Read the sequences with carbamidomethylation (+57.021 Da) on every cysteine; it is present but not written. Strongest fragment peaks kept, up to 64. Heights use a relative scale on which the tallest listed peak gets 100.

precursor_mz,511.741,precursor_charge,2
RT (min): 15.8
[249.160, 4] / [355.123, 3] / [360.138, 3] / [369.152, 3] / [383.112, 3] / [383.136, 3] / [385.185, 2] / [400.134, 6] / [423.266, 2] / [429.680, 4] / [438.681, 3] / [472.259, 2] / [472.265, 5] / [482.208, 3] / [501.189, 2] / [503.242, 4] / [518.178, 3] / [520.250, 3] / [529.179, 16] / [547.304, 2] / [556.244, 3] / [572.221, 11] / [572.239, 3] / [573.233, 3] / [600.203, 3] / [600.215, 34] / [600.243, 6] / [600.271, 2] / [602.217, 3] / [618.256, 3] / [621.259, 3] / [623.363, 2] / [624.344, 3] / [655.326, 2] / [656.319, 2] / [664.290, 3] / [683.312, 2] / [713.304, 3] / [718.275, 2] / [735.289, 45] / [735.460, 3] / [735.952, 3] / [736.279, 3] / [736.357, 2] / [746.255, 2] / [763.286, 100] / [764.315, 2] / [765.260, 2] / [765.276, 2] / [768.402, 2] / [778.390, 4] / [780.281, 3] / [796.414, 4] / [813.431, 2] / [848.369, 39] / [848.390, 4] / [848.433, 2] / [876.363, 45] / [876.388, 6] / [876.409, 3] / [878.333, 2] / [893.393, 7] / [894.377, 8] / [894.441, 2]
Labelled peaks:
* 423.27 = y3
* 400.13 = b2
* 529.18 = b3
* 600.22 = b4
* 763.29 = b5
* 876.36 = b6
* 438.68 = b6 2+
* 383.11 = b2-NH3
* 746.26 = b5-NH3
* 429.68 = b6-H2O 2+
* 501.19 = a3
* 572.22 = a4
* 735.29 = a5
* 848.37 = a6
* 520.25 = REAY internal
Peptide call: Y(ph)REAYLK
Assignment confidence: fairly confident, 90%
Elemental formula: C44H68N11O15P; Matched intensity: 68%; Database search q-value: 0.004; Organism: Homo sapiens

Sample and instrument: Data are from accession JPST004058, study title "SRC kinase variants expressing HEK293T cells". The sample was taken from Homo sapiens. The protease used was trypsin.